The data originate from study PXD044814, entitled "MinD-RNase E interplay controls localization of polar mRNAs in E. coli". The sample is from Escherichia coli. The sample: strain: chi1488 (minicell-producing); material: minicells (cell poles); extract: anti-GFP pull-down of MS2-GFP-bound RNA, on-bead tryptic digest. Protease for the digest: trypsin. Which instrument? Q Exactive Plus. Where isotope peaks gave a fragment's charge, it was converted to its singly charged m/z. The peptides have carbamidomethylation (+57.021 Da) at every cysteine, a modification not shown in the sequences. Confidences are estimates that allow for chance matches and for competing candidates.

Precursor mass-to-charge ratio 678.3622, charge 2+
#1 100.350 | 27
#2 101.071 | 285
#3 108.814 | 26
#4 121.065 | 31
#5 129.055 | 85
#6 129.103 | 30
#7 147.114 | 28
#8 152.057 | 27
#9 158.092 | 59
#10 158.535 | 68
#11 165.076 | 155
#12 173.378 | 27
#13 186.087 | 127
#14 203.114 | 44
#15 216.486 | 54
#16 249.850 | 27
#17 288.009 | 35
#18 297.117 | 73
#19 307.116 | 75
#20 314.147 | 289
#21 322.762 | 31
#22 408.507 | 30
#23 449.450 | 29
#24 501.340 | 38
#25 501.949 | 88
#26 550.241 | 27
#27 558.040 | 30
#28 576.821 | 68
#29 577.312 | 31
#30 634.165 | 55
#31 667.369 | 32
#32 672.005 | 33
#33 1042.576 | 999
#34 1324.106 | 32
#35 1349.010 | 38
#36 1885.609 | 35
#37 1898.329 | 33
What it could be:
1) NAQPDTLDAVLAK, strong
Mods: none | Monoisotopic mass: 1354.7092 Da | Backbone bonds with an ion: 4 of 12 | From protein: UDP-N-acetylglucosamine 1-carboxyvinyltransferase (murA, P0A749) | Protein positions: 253-265 | Protein's organism: Escherichia coli | Precursor neutral mass: 1354.710 Da
Labelled peaks: y1 +K (147.11), y5 (501.34), y10 (1042.58), b2 +NA (186.09), b3 +Q (314.15), y1-18 (129.10), y11-18^2 (576.82), y11-17^2 (577.31), b3-17 (297.12), a2 (158.09), imm. Q (101.07)